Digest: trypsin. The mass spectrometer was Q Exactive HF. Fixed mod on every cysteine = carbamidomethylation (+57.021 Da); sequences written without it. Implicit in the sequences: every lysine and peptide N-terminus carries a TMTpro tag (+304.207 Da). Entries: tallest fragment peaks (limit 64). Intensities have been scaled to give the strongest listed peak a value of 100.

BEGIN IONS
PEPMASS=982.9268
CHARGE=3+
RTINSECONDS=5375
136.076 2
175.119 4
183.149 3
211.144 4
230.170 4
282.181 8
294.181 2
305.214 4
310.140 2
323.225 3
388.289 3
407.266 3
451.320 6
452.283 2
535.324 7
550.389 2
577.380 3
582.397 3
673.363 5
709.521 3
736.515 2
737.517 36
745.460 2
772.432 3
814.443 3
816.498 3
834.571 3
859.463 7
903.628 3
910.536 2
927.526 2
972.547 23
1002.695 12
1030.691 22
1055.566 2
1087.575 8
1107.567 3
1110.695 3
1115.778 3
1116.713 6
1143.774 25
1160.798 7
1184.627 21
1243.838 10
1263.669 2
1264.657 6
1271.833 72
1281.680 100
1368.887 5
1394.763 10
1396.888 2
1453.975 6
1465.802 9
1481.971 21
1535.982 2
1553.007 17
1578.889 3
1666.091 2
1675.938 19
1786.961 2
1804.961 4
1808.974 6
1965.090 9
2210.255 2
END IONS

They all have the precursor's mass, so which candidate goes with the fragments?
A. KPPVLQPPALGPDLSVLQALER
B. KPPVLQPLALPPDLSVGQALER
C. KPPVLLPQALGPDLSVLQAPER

Option B: KPPVLQPLALPPDLSVGQALER.

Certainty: firm
Annotated peaks: y12 = 1281.680, b6 = 1271.833, b1 = 737.517, b5 = 1143.774, y9 = 972.547, b4 = 1030.691, b8 = 1481.971, y11 = 1184.627, y16 = 1675.938, b9 = 1553.007, a4 = 1002.695, a6 = 1243.838, y13 = 1394.763, y14 = 1465.802, int. PLA = 282.181, y10 = 1087.575, int. PPVLQ = 535.324, y8 = 859.463, y12-NH3 = 1264.657, a8 = 1453.975, y6 = 673.363, b7 = 1368.887, y1 = 175.119, int. PL = 211.144, whole tag = 305.214, int. PL-CO = 183.149, b2 = 834.571, a1 = 709.521, a5 = 1115.778, y15 = 1578.889, int. PPVL = 407.266, y7 = 772.432, a3 = 903.628, b10 = 1666.091, int. PPV = 294.181, y21 = 2210.255, b9-NH3 = 1535.982, y17-NH3 = 1786.961, y12-H2O = 1263.669, int. PPD = 310.140